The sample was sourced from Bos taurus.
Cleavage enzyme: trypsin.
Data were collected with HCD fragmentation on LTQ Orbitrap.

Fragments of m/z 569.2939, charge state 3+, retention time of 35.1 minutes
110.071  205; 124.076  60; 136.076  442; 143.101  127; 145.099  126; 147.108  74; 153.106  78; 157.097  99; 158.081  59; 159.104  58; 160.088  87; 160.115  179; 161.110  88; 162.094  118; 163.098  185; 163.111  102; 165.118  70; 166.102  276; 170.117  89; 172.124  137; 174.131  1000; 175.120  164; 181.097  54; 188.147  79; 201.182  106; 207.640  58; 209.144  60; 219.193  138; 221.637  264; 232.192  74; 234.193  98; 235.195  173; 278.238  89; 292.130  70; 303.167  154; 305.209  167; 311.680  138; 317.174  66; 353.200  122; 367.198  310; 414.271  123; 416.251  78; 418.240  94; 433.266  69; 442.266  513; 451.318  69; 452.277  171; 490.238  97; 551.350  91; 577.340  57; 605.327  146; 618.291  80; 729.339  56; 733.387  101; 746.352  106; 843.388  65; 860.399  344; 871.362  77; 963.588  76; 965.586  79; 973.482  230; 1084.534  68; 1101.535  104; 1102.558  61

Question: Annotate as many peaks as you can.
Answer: 175.120 (y1 +R), 490.238 (y3 +WE), 618.291 (y4 +Q), 746.352 (y5 +Q), 860.399 (y6 +N), 973.482 (y7 +I), 1101.535 (y8 +Q), 442.266 (b1 +(itraq8)-H), 221.637 (b1(2+)), 605.327 (b2 +Y), 303.167 (b2(2+)), 733.387 (b3 +Q), 367.198 (b3(2+)), 729.339 (y5-NH3), 843.388 (y6-NH3), 1084.534 (y8-NH3), 414.271 (a1), 577.340 (a2), 110.071 (imm H), 136.076 (imm Y), 305.209 (intact tag)

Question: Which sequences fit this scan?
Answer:
#1 (itraq8)-HYQINQQWER (0.99)